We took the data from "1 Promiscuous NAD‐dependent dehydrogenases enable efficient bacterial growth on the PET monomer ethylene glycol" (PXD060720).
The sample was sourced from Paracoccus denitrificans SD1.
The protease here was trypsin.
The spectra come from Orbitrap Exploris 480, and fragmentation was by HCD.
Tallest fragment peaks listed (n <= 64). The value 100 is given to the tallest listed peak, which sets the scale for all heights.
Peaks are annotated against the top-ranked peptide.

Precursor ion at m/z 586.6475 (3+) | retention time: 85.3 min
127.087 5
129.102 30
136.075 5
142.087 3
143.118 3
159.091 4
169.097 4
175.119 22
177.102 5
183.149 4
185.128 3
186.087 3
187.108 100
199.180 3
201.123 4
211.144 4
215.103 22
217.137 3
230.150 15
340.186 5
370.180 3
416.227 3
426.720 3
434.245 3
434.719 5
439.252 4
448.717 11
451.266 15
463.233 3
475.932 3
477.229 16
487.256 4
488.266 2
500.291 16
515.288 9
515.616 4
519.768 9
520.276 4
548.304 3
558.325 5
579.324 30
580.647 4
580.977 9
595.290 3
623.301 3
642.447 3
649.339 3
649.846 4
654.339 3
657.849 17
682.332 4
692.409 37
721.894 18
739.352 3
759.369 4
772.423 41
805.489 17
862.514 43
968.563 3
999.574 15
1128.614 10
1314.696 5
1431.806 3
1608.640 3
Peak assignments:
mz,ion
175.119,y1
451.266,y3
579.324,y4
692.409,y5
805.489,y6
862.514,y7
999.574,y8
500.291,y8^2+
1128.614,y9
1314.696,y10
657.849,y10^2+
721.894,y11^2+
772.423,y12^2+
515.288,y12^3+
548.304,y13^3+
215.103,b2
759.369,b6
448.717,b7^2+
477.229,b8^2+
654.339,b11^2+
434.245,y3-17
649.339,y10-17^2+
187.108,a2
580.647,prec-18^3+
580.977,prec-17^3+
201.123,internal VT
230.150,internal TK
416.227,internal TKW
136.075,Imm-Y
159.091,Imm-W
649.846,y10-17^2+ isotope
Suggested sequence: DVTKWEHGLLQYLR
Probability correct: 99%
Runners-up: none close
Modified residues: none
Molecular formula: C81H124N22O22
Mass error: -3.1 ppm
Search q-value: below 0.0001
Measured neutral mass: 1756.921 Da
Order taken from the database: Y12-L13